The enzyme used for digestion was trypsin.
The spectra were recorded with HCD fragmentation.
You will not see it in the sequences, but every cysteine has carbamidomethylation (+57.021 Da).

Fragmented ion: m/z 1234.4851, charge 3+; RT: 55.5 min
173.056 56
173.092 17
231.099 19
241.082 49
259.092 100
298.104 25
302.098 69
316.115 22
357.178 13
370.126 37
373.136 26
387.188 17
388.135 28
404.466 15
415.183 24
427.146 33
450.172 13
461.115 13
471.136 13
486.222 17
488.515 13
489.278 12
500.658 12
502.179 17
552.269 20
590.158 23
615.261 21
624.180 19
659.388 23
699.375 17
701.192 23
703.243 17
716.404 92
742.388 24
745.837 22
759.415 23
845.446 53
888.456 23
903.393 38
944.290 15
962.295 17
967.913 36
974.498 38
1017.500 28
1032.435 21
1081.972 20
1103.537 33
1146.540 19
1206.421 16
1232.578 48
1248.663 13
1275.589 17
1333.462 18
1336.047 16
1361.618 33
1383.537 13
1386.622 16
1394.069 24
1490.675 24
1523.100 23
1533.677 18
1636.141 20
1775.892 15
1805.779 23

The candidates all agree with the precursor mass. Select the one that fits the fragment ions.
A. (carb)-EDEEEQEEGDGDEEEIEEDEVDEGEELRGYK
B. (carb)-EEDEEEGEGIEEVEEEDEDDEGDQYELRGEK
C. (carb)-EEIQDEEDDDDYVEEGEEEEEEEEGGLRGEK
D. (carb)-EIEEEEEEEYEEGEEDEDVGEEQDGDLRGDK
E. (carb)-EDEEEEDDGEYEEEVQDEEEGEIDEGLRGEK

C, (carb)-EEIQDEEDDDDYVEEGEEEEEEEEGGLRGEK. b and y ions with a match: 1 for A, 3 for B, 20 for C, 2 for D and 3 for E.

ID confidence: near certain, 99%
Annotation: b1+ (173.056) | int. EE-CO (231.099) | int. EE-H2O (241.082) | int. EE (259.092) | int. EEG-H2O (298.104) | b2+ (302.098) | int. EEG (316.115) | int. IQD (357.178) | int. EEE-H2O (370.126) | int. QDE (373.136) | a3+ (387.188) | int. EEE (388.135) | b3+ (415.183) | int. DDDD (461.115) | int. EIQD (486.222) | y4+ (489.278) | int. QDEE (502.179) | y10++ (552.269) | y6+ (659.388) | y7-NH3+ (699.375) | y7+ (716.404) | y13++ (745.837) | y8+ (845.446) | y16++ (903.393) | y17++ (967.913) | y9+ (974.498) | y18++ (1032.435) | y19++ (1081.972) | y10+ (1103.537) | y11+ (1232.578) | y23++ (1336.047) | y12+ (1361.618) | y13+ (1490.675) | y16+ (1805.779)